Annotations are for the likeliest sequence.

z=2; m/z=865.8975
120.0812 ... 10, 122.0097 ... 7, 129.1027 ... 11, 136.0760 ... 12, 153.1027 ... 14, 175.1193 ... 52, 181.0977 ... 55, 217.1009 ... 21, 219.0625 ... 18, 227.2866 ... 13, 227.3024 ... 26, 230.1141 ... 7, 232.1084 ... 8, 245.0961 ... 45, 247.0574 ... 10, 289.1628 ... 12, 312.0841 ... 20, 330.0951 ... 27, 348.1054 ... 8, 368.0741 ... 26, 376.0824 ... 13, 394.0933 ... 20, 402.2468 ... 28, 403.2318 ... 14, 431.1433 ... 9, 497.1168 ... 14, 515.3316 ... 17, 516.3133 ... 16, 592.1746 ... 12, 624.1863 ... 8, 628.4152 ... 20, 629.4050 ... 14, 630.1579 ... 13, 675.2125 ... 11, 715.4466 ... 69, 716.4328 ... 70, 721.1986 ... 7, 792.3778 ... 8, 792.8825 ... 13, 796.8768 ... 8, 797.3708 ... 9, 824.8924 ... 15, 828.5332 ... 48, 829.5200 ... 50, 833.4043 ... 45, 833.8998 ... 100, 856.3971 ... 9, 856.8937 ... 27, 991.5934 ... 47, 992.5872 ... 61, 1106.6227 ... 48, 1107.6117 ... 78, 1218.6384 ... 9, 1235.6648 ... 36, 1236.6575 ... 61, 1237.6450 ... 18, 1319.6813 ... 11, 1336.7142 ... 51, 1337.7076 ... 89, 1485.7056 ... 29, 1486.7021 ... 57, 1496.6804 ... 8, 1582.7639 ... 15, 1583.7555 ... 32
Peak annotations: 833.8998 = prec-CH4SO^2, 1337.7076 = y11, 1107.6117 = y9, 716.4328 = y6, 992.5872 = y8, 1236.6575 = y10, 1486.7021 = y12, 181.0977 = b2-CH4SO, 175.1193 = y1, 829.5200 = y7, 245.0961 = b2, 1583.7555 = y13, 856.8937 = prec-H2O^2, 330.0951 = b3-CH4SO, 217.1009 = a2, 394.0933 = b3, 219.0625 = int(PC[Methylthio]-CO), 516.3133 = y4, 629.4050 = y5, 403.2318 = y3, 792.8825 = y13^2 iso1, 376.0824 = b3-H2O, 136.0760 = Y immonium, 592.1746 = int(PC[Methylthio]TED), 1319.6813 = y11-H2O, 675.2125 = b6-CH4SO, 247.0574 = int(PC[Methylthio]), 1218.6384 = y10-H2O, 431.1433 = b4-CH4SO, 348.1054 = int(PC[Methylthio]T), 792.3778 = y13^2, 624.1863 = b5, 721.1986 = b6-H2O
Best hit: M[Oxidation]PC[Methylthio]TEDYLSLILN[Deamidated]R
Posterior probability: 0.40

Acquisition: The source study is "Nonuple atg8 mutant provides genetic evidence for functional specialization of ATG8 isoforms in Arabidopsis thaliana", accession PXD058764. The sample comes from Arabidopsis thaliana. Experimental condition: strain: Col-0; material: seedlings, 7-day-old; extract: streptavidin pull-down of biotinylated proteins, on-bead trypsin digest. enzyme=trypsin. Instrument: Orbitrap Exploris 480, HCD.